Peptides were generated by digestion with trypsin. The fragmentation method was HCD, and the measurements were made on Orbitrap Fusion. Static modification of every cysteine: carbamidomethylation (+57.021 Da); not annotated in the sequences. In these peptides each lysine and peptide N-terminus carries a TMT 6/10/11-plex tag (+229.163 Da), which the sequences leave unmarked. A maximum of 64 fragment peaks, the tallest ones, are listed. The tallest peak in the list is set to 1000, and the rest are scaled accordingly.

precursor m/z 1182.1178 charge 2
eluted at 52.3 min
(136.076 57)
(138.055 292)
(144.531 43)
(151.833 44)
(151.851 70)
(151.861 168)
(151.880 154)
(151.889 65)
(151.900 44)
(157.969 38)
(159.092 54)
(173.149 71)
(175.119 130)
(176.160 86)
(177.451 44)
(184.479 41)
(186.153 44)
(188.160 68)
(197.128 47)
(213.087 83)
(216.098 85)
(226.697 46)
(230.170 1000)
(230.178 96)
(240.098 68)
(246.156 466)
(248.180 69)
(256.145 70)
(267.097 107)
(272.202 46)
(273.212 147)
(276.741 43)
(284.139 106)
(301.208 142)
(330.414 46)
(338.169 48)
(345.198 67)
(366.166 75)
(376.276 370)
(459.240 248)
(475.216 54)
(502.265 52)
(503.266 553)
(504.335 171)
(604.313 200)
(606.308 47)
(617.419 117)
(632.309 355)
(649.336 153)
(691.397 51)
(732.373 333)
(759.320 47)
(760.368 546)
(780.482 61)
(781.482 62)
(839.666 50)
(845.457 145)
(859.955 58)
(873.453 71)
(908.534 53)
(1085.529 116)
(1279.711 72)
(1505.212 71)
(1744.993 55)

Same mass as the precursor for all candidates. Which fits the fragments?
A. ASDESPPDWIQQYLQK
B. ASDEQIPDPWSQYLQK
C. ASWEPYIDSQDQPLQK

B
Matched b and y ions stand at 8 for A, 11 for B and 4 for C.

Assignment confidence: 0.99
Peak assignments: imm(Y) at 136.076, imm(W) at 159.092, cleaved tag at 230.170, a1 at 273.212, b1 at 301.208, y1 at 376.276, b3 at 503.266, y2 at 504.335, a4 at 604.313, y3 at 617.419, b4 at 632.309, a5 at 732.373, b5 at 760.368, y4 at 780.482, y4 isotope at 781.482, a6 at 845.457, b6 at 873.453, y5 at 908.534, b8 at 1085.529